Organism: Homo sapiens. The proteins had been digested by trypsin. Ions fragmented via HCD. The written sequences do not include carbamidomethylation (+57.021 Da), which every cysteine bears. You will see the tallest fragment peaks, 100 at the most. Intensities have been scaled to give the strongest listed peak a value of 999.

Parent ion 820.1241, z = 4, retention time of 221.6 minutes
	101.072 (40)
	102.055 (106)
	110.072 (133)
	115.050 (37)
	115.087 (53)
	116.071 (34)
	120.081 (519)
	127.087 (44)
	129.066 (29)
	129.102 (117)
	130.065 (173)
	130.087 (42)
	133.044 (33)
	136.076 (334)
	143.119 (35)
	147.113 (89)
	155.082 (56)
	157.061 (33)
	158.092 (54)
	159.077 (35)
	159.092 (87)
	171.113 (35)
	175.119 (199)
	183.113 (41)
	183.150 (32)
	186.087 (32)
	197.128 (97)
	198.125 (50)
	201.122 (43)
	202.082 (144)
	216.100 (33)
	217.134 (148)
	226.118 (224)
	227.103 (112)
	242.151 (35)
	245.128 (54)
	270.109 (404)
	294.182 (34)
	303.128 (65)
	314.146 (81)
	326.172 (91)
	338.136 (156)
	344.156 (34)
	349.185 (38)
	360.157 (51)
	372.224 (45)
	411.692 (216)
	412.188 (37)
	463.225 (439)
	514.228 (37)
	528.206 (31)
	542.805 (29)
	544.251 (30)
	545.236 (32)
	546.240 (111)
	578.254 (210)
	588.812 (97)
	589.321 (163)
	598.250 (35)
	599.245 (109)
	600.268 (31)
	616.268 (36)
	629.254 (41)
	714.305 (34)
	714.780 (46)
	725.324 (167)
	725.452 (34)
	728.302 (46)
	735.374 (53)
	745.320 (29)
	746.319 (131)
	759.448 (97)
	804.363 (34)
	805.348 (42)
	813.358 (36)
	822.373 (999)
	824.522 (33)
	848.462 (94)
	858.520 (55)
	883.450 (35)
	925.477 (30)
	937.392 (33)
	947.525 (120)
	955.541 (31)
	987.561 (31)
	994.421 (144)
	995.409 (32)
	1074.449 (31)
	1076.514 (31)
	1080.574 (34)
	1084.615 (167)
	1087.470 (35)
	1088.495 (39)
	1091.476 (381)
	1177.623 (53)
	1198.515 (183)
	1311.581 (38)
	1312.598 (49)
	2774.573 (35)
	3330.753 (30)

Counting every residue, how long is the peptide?
It has 29 residues.

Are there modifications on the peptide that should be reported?
No, none.

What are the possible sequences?
1. SNTGGQAFPQCVFDHWQILPGDPFDNSSR | confident

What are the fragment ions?
175.119	y1 +R
349.185	y3 +SS
463.225	y4 +N
578.254	y5 +D
725.324	y6 +F
822.373	y7 +P
411.692	y7 2+
937.392	y8 +D
994.421	y9 +G
1091.476	y10 +P
546.240	y10 2+
202.082	b2 +SN
303.128	b3 +T
360.157	b4 +G
545.236	b6 +GQ
616.268	b7 +A
158.092	y1-NH3
245.128	y2-NH3
804.363	y7-H2O
805.348	y7-NH3
1074.449	y10-NH3
528.206	b6-NH3
598.250	b7-H2O
599.245	b7-NH3
745.320	b8-H2O
746.319	b8-NH3
115.050	int GG
127.087	int PG-CO
155.082	int PG
159.077	int TG
186.087	int GQ
198.125	int PQ-CO
216.100	int NT
226.118	int PQ
242.151	int QI
270.109	int PGD
314.146	int GGQA
344.156	int TGGQ
514.228	int PGDPF
629.254	int PGDPFD
101.072	imm Q
110.072	imm H
120.081	imm F
133.044	imm C(cam)
159.092	imm W